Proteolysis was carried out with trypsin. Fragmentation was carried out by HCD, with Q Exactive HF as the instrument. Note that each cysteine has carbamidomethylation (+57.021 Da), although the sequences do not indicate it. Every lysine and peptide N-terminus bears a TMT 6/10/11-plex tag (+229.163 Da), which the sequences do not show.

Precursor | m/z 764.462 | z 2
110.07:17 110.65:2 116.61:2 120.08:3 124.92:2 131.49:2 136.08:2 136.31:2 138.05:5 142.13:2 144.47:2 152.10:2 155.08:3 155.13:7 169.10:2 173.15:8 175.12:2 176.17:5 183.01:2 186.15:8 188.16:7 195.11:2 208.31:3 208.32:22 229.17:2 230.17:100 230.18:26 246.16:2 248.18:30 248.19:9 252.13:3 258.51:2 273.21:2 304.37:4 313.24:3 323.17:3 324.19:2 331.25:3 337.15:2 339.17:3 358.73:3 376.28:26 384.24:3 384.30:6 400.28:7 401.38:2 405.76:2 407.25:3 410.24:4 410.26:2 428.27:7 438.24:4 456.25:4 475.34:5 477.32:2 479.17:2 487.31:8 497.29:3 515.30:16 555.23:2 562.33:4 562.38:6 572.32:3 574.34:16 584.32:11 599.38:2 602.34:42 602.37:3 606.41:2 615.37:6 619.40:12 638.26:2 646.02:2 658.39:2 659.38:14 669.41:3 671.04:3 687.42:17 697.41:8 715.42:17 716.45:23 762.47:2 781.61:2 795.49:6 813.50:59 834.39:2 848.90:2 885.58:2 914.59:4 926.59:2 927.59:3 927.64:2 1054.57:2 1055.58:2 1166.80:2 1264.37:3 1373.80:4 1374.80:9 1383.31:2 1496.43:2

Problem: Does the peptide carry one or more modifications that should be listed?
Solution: No, nothing to report.

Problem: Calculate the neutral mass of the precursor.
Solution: 1526.909 Da; that is (m/z − 1.00728) times 2.

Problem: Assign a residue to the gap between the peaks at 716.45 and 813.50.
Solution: The gap amounts to 97.05; the matching residue is proline (P) at residue mass 97.05.

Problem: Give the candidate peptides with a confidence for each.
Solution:
* PTSSLPPGSVK [secure]

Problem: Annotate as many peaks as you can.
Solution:
ion	m/z
cleaved tag	230.17
y6	813.50
b4	602.34
y1	376.28
y5	716.45
a5	687.42
b5	715.42
a4	574.34
b3	515.30
y4	619.40
b4-H2O	584.32
a3	487.31
b5-H2O	697.41
a2	400.28
b2	428.27
y6-H2O	795.49
y3	562.38
y2	475.34
int PPGSV	438.24
int PPGS	339.17
b3-H2O	497.29
y5++	358.73
int PPG	252.13
y4-NH3	602.37
y6++	407.25
y7	926.59
b2-H2O	410.26